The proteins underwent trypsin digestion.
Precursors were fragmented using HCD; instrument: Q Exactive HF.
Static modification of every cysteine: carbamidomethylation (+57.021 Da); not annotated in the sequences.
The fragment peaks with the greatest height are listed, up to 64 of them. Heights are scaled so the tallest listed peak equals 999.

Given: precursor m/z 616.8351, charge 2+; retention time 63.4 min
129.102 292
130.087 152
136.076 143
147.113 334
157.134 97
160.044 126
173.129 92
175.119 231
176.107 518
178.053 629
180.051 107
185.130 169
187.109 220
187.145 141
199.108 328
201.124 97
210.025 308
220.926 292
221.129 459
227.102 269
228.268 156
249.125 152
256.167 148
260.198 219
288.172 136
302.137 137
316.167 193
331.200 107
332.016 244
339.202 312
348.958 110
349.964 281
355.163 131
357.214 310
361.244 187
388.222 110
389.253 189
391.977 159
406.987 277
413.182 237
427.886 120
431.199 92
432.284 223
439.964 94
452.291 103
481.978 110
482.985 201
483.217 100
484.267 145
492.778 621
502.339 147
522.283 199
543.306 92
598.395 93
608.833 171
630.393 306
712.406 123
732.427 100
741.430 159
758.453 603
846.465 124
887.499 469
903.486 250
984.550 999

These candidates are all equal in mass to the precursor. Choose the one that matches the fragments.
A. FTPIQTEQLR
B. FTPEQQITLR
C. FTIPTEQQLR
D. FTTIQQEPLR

Pick B, FTPEQQITLR. Count the b and y ions that match: 6 for A, 10 for B, 5 for C and 5 for D.

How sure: confident
Peak identities: [(175.119, "y1+"), (221.129, "a2+"), (249.125, "b2+"), (355.163, "internal-PEQ"), (389.253, "y3+"), (484.267, "y8-NH3++"), (492.778, "y8++"), (502.339, "y4+"), (543.306, "y9++"), (630.393, "y5+"), (741.430, "y6-NH3+"), (758.453, "y6+"), (887.499, "y7+"), (984.550, "y8+")]
Probably mixed in: RAFFPLNGPSK [z=2] - y1+ 147.113, y3+ 331.200, y4+ 388.222, b4+ 522.283, y7+ 712.406, b6+ 732.427, b7+ 846.465, b8+ 903.486